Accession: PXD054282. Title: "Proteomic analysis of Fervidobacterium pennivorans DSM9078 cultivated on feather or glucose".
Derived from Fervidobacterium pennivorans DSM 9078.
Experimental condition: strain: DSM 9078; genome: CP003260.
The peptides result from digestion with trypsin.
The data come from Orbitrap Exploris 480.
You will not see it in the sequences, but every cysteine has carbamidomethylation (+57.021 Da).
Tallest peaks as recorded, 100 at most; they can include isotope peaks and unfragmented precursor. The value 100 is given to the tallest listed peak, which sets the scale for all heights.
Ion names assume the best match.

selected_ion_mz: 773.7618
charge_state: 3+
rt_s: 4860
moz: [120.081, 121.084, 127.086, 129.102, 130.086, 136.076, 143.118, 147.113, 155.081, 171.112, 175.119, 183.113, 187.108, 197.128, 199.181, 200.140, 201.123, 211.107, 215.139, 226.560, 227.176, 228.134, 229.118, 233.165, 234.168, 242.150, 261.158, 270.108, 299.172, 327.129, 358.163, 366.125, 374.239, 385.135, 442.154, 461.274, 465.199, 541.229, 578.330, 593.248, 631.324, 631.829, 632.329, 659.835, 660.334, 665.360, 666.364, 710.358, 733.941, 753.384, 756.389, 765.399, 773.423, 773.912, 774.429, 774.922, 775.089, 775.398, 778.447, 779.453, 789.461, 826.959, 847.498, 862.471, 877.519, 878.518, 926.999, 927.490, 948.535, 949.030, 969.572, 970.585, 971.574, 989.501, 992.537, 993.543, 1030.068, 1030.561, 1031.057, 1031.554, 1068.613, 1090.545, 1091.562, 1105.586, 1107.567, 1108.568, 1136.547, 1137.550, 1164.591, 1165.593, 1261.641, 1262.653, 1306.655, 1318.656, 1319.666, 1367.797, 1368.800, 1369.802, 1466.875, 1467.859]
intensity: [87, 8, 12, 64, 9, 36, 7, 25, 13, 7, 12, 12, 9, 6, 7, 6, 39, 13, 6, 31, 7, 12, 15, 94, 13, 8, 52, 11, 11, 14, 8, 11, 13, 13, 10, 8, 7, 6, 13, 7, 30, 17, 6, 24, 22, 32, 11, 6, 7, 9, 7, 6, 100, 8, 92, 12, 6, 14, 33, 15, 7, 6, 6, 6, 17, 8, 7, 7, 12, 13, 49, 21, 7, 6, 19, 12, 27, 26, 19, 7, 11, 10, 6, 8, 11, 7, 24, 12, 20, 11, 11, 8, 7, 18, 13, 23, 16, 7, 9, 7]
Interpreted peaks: 120.081 = immonium F | 121.084 = immonium F+i | 129.102 = y1-18 | 130.086 = y1-17 | 136.076 = immonium Y | 147.113 = y1 | 233.165 = a2 | 234.168 = a2+i | 261.158 = b2 | 299.172 = internal ANL | 374.239 = y3 | 461.274 = y4 | 465.199 = internal YSDV | 733.941 = y15(2+) | 789.461 = y16-17(2+) | 847.498 = y17(2+) | 948.535 = y19(2+) | 949.030 = y19(2+)+i | 969.572 = y9 | 1030.068 = y20(2+) | 1367.797 = y14 | 1368.800 = y14+i | 1369.802 = y14+2i | 1466.875 = y15
Call: FIYSDVQVGGGKVPANLLSNLK, probable
Theoretical neutral mass: 2318.2634 Da | Precursor error: +0.1 ppm | Cleavages seen: 9 of 21 | Organism: Fervidobacterium pennivorans | Observed mass: 2318.264 Da | Cleavage: one end was not made by the enzyme